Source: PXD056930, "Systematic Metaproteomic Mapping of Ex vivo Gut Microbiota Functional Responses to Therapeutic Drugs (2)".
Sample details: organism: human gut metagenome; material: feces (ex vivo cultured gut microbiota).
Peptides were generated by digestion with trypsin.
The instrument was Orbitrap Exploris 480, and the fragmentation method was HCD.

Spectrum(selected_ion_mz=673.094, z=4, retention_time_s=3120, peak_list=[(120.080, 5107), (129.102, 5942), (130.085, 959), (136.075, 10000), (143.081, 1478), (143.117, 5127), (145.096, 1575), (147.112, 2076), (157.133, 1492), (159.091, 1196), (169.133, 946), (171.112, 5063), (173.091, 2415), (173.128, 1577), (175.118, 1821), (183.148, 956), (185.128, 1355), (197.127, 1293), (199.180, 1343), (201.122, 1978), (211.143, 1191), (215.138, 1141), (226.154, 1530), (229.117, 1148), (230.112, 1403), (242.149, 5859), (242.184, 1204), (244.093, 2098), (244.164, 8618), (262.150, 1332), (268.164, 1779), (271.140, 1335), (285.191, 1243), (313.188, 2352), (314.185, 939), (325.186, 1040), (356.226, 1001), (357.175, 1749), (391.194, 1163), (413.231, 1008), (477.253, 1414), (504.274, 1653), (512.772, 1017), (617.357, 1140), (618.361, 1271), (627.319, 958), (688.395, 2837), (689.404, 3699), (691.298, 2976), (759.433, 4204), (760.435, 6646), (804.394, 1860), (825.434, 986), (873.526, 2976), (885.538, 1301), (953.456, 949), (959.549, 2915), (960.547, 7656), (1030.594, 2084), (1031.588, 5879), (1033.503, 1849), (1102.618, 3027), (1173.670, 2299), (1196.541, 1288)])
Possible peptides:
1. ATLKPEGQQALDQLYTQLSNMDPK (0.90)
Chemical formula: C116H189N31O40S | Calculated monoisotopic mass: 2688.3429 Da | Matched intensity: 31% | Measured neutral mass: 2688.347 Da | Residues the ladder does not order: A1-T2, L3-Q8, L11-L14, T16-Q17, S19-D22
Annotated peaks:
imm(Y) 136.075
y2+ 244.164
y1-H2O+ 129.102
y6+ 691.298
b2+ 173.091
y1+ 147.112
y7+ 804.394
y9+ 1033.503
b3-H2O+ 268.164
internal-LDQ 357.175
a2+ 145.096
y2-H2O+ 226.154
b9++ 477.253
y10+ 1196.541
b10++ 512.772
b8++ 413.231
b8+ 825.434
y1-NH3+ 130.085
Likely also present: GIAAASLAAILESR, 2+, precursor 671.89. Ions: b2+ 171.112, y1+ 175.118, b3+ 242.149, y2+ 262.150, y3+ 391.194, y4+ 504.274, y5+ 617.357, y6+ 688.395, y7+ 759.433, y9+ 959.549